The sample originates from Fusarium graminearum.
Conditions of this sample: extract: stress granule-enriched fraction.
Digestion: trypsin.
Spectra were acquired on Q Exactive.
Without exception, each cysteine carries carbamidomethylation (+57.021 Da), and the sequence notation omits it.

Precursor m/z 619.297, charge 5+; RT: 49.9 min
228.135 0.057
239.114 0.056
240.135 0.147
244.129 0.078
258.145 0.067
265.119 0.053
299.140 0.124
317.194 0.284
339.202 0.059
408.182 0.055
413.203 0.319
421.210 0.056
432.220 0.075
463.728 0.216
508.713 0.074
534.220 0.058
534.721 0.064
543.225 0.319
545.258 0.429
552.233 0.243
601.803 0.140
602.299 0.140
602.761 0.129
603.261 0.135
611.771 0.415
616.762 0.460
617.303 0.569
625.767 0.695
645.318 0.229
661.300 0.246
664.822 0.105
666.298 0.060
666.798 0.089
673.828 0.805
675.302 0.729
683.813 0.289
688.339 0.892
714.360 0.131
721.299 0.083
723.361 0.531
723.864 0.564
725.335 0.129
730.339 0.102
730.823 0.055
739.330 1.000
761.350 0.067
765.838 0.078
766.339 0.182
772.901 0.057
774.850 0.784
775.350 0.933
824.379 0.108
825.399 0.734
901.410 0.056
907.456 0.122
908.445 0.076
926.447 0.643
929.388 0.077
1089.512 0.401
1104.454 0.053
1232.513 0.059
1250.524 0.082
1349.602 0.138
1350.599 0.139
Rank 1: YYQHEAHSSFVQAVVGSIYTHAGQDAAR
Posterior probability: 0.99
Mods: none
Theoretical neutral mass: 3091.4536 Da
From protein: Large ribosomal subunit protein mL44 (FUG_LOCUS511907, A0A2H3HRB0)
Protein positions: 232-259
Measured neutral mass: 3091.449 Da
Fragment ions:
228.135 int VQ
239.114 int TH
240.135 int GSI-H2O
244.129 int VGS
258.145 int GSI
265.119 int YT
299.140 a2
317.194 y3
413.203 y8++
421.210 int SSFV
432.220 y4
463.728 y9++
508.713 b8++
543.225 b9-H2O++
545.258 y10++
552.233 b9++
601.803 y11++
602.299 y11++ isotope
616.762 b10-H2O++
617.303 y6
625.767 b10++
645.318 y12++
664.822 y13-H2O++
666.298 b11-H2O++
666.798 b11-H2O++ isotope
673.828 y13++
675.302 b11++
688.339 y7
714.360 y14-H2O++
721.299 b5
723.361 y14++
723.864 y14++ isotope
730.823 b12-NH3++
739.330 b12++
765.838 b13-H2O++
766.339 b13-NH3++
772.901 y15++
774.850 b13++
775.350 b13++ isotope
824.379 b14++
825.399 y8
908.445 y9-H2O
926.447 y9
929.388 b7
1089.512 y10
1232.513 b10-H2O
1250.524 b10
1349.602 b11
1350.599 b11 isotope